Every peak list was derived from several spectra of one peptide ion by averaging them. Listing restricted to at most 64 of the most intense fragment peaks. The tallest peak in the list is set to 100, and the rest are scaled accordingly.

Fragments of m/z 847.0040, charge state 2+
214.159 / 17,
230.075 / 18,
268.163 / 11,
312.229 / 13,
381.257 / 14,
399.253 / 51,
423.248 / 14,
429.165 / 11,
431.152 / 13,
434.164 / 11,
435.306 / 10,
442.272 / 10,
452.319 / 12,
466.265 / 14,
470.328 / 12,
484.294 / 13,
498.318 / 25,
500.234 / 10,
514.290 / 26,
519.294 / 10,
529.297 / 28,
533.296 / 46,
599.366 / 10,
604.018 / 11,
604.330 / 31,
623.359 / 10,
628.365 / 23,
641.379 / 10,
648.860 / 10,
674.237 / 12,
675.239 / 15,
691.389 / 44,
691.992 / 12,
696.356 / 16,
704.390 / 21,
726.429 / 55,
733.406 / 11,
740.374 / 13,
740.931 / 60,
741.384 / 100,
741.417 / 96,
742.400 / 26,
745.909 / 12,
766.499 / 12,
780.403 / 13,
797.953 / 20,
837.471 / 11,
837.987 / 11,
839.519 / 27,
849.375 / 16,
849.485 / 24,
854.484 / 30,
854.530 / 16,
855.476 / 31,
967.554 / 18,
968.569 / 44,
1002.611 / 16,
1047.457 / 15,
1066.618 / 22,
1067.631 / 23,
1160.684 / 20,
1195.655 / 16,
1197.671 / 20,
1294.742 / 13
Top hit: VLVSVEVLLHATSVAR - very high
Mods: none | Explained intensity: 51% | Bond coverage: 10 of 15
Peak annotations: 533.296 -> y5, 604.330 -> y6, 741.384 -> y7, 854.484 -> y8, 967.554 -> y9, 484.294 -> y9(2+), 1066.618 -> y10, 1195.655 -> y11, 1294.742 -> y12, 691.389 -> y13(2+), 740.931 -> y14(2+), 312.229 -> b3, 399.253 -> b4, 498.318 -> b5, 726.429 -> b7, 839.519 -> b8, 1160.684 -> b11, 837.471 -> y8-NH3, 381.257 -> b4-H2O, 470.328 -> a5, 837.987 -> precursor-H2O(2+), 742.400 -> y7+i, 855.476 -> y8+i, 1067.631 -> y10+i

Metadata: This one is from Zea mays. Frag. method: CID.